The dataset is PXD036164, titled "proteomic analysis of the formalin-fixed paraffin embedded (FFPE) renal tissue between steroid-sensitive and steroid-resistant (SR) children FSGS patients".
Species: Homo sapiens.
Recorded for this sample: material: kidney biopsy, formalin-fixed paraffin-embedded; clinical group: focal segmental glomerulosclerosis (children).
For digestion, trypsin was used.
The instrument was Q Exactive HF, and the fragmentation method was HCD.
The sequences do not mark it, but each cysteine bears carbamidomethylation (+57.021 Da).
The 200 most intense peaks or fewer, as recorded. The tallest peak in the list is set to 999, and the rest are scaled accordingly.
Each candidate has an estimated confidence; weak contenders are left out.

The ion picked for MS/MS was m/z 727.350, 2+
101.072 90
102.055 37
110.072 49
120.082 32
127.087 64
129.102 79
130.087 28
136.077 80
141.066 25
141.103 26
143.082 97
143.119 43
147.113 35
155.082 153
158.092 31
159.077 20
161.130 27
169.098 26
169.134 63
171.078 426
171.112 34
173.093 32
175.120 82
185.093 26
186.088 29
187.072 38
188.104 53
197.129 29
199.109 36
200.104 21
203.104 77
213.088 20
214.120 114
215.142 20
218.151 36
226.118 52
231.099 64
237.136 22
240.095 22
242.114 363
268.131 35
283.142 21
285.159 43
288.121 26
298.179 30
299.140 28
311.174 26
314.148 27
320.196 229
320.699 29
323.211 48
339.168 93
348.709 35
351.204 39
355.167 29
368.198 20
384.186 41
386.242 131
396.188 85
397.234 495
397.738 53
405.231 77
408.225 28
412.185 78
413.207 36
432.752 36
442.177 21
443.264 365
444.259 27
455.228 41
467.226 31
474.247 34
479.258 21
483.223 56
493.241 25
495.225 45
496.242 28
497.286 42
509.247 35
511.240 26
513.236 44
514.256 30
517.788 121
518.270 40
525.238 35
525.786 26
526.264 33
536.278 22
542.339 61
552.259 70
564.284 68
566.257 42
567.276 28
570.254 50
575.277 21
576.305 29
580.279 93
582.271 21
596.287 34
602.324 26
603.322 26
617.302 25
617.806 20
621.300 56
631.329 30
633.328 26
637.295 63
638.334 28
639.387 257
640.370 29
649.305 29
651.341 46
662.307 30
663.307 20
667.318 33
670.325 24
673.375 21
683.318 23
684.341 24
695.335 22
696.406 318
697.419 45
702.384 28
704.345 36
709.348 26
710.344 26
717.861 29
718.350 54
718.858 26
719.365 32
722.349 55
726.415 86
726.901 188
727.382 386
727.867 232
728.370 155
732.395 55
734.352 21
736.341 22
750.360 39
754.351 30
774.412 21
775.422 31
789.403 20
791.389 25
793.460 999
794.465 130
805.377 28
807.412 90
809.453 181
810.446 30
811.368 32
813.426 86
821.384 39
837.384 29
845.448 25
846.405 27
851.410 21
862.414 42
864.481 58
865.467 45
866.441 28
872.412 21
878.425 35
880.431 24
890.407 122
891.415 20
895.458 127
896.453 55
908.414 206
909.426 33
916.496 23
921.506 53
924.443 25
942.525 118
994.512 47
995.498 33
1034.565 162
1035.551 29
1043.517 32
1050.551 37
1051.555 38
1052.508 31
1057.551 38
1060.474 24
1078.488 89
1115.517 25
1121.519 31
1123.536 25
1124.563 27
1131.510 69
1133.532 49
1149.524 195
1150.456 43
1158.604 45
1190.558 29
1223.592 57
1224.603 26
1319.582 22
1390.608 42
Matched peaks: y1 +K 147.11, y4 +NNE(me) 518.27, y6 +TL 732.40, y7 +Y 895.46, y8 +V 994.51, y9 +G 1051.56, y11 +GD 1223.59, b2 +TE 231.10, b3 +G 288.12, y1-H2O 129.10, y1-NH3 130.09, y7-NH3 878.43, y10-NH3 1149.52, y10-NH3²⁺ 575.28, b2-H2O 213.09, a2 203.10, parent-H2O²⁺ 718.35, imm E 102.06, imm Y 136.08, parent-H2O²⁺ isotope 718.86, parent-H2O²⁺ 2nd isotope 719.37, y7 isotope 896.45, y11 isotope 1224.60
Ranking:
1. TEGDGVYTLNNE(me)K [doubtful, 35%]
Precursor neutral mass: 1452.685 Da